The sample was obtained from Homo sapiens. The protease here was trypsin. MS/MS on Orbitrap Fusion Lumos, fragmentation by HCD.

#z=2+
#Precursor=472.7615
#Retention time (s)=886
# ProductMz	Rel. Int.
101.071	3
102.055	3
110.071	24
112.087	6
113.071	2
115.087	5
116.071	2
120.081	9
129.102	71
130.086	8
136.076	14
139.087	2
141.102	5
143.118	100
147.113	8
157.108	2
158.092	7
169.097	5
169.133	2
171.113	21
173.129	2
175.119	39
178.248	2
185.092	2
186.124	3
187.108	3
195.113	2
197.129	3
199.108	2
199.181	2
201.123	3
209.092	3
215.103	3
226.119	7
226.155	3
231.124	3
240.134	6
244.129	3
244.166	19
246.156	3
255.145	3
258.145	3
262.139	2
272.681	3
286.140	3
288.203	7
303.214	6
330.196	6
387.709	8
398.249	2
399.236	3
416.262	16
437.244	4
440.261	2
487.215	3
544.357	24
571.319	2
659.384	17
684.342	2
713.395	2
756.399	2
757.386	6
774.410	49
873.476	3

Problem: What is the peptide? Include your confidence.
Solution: AVDDKQLR
Probability correct: 0.99

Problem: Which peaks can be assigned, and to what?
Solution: 143.12 is a2+ | 774.41 is y6+ | 175.12 is y1+ | 544.36 is y4+ | 171.11 is b2+ | 659.38 is y5+ | 416.26 is y3+ | 387.71 is y6++ | 288.20 is y2+ | 158.09 is y1-NH3+ | 330.20 is y5++ | 112.09 is imm(R-NH3) | 757.39 is y6-NH3+ | 437.24 is y7++ | 286.14 is b3+ | 399.24 is y3-NH3+ | 101.07 is imm(Q) | 187.11 is internal-VD-CO | 215.10 is internal-VD | 258.15 is a3+ | 487.22 is internal-DDKQ | 244.13 is internal-DK | 272.68 is y4++ | 873.48 is y7+ | 157.11 is y1-H2O+ | 398.25 is y3-H2O+ | 756.40 is y6-H2O+

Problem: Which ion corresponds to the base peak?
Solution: The ion at m/z 143.118 is a2+, corresponding to the first 2 residues (AV), charge 1+, minus CO.

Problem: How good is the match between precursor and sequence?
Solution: The mass error is -0.3 ppm, as the calculated m/z is 472.7616.